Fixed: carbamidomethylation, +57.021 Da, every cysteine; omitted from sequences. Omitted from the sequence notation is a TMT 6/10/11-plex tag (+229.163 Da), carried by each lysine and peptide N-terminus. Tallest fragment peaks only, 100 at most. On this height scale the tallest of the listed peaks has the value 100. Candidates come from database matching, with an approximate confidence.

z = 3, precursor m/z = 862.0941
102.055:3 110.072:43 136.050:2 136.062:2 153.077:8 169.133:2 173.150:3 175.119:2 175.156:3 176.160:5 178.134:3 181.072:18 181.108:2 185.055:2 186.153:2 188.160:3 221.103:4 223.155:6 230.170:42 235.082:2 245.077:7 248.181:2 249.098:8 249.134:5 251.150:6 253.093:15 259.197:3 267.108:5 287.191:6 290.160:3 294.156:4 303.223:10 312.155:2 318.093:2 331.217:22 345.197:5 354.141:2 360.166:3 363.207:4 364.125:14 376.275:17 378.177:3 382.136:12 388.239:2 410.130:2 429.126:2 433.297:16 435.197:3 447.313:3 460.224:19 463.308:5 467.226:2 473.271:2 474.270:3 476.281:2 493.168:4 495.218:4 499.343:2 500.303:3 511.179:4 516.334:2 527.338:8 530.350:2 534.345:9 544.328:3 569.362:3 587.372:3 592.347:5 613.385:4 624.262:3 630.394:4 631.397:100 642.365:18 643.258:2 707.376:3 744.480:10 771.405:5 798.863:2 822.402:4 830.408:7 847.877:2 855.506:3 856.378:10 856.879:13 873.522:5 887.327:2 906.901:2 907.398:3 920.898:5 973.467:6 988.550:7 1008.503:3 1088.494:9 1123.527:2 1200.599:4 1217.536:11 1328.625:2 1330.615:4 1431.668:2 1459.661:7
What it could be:
1) TPVDESDDEIEHDEIPTGK | very strong, 99%
Modified residues: only the fixed ones; Chemical formula: C104[13C]8H176N24[15N]2O43; Calculated monoisotopic mass: 2583.2594 Da; Precursor error: +0.4 ppm; Backbone bonds with an ion: 16 of 18; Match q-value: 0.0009; Measured neutral mass: 2583.260 Da
Explained peaks: [(102.055, "Imm-E"), (110.072, "Imm-H"), (230.170, "intact tag"), (245.077, "DE internal"), (249.098, "EH-H2O internal"), (253.093, "HD internal"), (267.108, "EH internal"), (303.223, "a1"), (312.155, "PVD internal"), (318.093, "SDD internal"), (331.217, "b1"), (364.125, "EHD-H2O internal"), (376.275, "y1"), (382.136, "EHD internal"), (433.297, "y2"), (495.218, "IEHD internal"), (499.343, "a3"), (511.179, "EHDE internal"), (516.334, "y3-H2O"), (527.338, "b3"), (534.345, "y3"), (613.385, "y4-H2O"), (631.397, "y4"), (642.365, "b4"), (643.258, "PVDESD internal"), (744.480, "y5"), (771.405, "b5"), (798.863, "b12++"), (855.506, "y6-H2O"), (856.378, "b13++"), (856.879, "b13++ M+1"), (873.522, "y6"), (920.898, "b14++"), (973.467, "b7"), (988.550, "y7"), (1088.494, "b8"), (1217.536, "b9"), (1330.615, "b10"), (1431.668, "a11"), (1459.661, "b11")]

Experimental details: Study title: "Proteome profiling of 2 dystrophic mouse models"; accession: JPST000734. The material is from Mus musculus. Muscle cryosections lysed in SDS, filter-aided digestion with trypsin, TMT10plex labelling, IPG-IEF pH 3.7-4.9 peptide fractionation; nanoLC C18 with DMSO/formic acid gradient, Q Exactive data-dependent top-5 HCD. Sample details: strain: C57BL/6 background; material: tibialis anterior muscle; health: mixed: healthy and Duchenne muscular dystrophy models; time: 16 weeks of age; multiplexed genotypes: wild type, mdx, mdx52 (3 mice each); fraction: IEF fraction 07. Peptides were produced with trypsin as the protease. Peptides were fragmented with HCD and the spectra were recorded on Q Exactive.